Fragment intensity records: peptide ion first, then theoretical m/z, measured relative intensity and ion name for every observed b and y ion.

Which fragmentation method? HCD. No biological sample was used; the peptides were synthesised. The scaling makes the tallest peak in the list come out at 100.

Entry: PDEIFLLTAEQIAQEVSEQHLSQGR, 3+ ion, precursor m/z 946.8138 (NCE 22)
175.119	1	y1
213.087	13	b2
232.140	3	y2
342.130	40	b3
349.191	2	y6++
360.199	2	y3
413.220	2	y7++
447.231	9	y4
455.214	65	b4
477.741	2	y8++
521.257	6	y9++
560.315	4	y5
570.791	2	y10++
602.282	40	b5
635.313	3	y11++
697.374	7	y6
699.342	7	y12++
715.366	53	b6
734.861	12	y13++
791.403	8	y14++
825.433	3	y7
828.450	44	b7
855.432	15	y15++
919.953	42	y16++
929.498	21	b8
954.475	3	y8
955.472	57	y17++
1000.535	7	b9
1005.996	100	y18++
1041.507	5	y9
1062.538	66	y19++
1119.080	37	y20++
1129.578	3	b10
1140.063	1	b20++
1140.576	3	y10
1192.614	54	y21++
1196.605	2	b21++
1249.156	11	y22++
1257.636	2	b11
1269.618	1	y11
1304.151	1	b23++
1313.677	8	y23++
1370.720	2	b12
1371.191	3	y24++
1468.714	2	y13

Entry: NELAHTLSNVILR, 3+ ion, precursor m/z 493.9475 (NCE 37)
175.119	58	y1
201.147	2	y3++
244.093	18	b2
250.681	1	y4++
283.140	1	b5++
288.203	69	y2
333.664	1	b6++
357.177	6	b3
401.287	100	y3
500.355	33	y4
526.814	12	y9++
562.333	2	y10++
565.273	3	b5
614.398	28	y5
618.875	1	y11++
666.321	3	b6
701.430	53	y6
779.405	2	b7
814.515	36	y7
866.437	2	b8
915.562	54	y8
980.480	2	b9
1052.621	6	y9
1123.658	1	y10

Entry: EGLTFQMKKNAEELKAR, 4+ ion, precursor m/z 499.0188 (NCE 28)
175.119	10	y1
187.071	4	b2
244.171	18	y4++
246.156	6	y2
308.692	2	y5++
353.537	2	y9+++
374.251	7	y3
396.235	3	y10+++
401.203	1	b4
408.732	3	y7++
439.915	11	y11+++
465.754	6	y8++
482.601	21	y12+++
487.335	6	y4
529.801	9	y9++
531.624	94	y13+++
532.284	31	b9++
565.307	100	y14+++
593.849	5	y10++
603.001	13	y15+++
616.378	4	y5
622.008	9	y16+++
659.369	10	y11++
723.398	6	y12++
796.932	2	y13++
847.456	1	y14++

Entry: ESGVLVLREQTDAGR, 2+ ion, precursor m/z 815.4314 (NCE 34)
175.119	20	y1
217.082	3	b2
232.140	3	y2
274.103	12	b3
303.178	100	y3
373.172	13	b4
418.204	3	y4
466.731	1	y8++
486.256	8	b5
519.252	3	y5
523.273	2	y9++
572.807	2	y10++
585.324	2	b6
629.349	2	y11++
647.311	8	y6
678.883	1	y12++
698.408	1	b7
707.394	3	y13++
750.910	21	y14++
776.353	11	y7
854.509	3	b8
932.454	1	y8
983.552	4	b9
1045.538	1	y9
1111.611	3	b10
1144.607	1	y10
1212.658	2	b11
1327.685	51	b12
1398.722	3	b13
1455.744	6	b14

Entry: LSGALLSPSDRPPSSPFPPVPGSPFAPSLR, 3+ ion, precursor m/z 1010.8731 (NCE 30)
175.119	26	y1
201.123	14	b2
258.145	16	b3
272.166	8	y5++
329.182	56	b4
394.227	4	y7++
442.266	32	b5
472.288	14	y4
514.780	15	y10++
543.325	3	y5
555.350	8	b6
661.367	89	y13++
787.446	17	y7
931.500	9	y9
967.512	8	y19++
1002.033	5	b20++
1028.552	98	y10
1045.563	26	y20++
1097.595	9	b11
1122.587	12	b23++
1146.592	6	y22++
1195.119	100	y23++
1224.674	33	y12
1238.635	87	y24++
1295.177	47	y25++
1321.726	29	y13
1351.719	16	y26++
1415.748	6	y28++
1465.765	8	b15
1562.817	4	b16
1565.848	4	y15
1709.886	21	b17

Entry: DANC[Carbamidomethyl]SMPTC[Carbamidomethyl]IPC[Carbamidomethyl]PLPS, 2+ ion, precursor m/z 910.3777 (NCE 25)
203.103	100	y2
413.239	14	y4
461.145	4	b4
548.177	3	b5
573.270	4	y5
670.323	47	y6
679.217	23	b6
783.407	10	y7
1037.349	4	b9
1141.538	58	y10
1150.433	13	b10

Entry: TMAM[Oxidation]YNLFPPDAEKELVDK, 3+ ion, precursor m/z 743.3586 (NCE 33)
147.113	12	y1
233.095	18	b2
262.140	12	y2
304.133	13	b3
451.168	9	b4
466.258	3	y8++
474.292	3	y4
572.298	20	y10++
603.335	3	y5
620.825	100	y11++
694.359	4	y12++
728.274	5	b6
813.371	3	b14++
841.358	10	b7
931.509	4	y8
1046.536	8	y9
1143.589	23	y10
1240.642	54	y11
1387.710	9	y12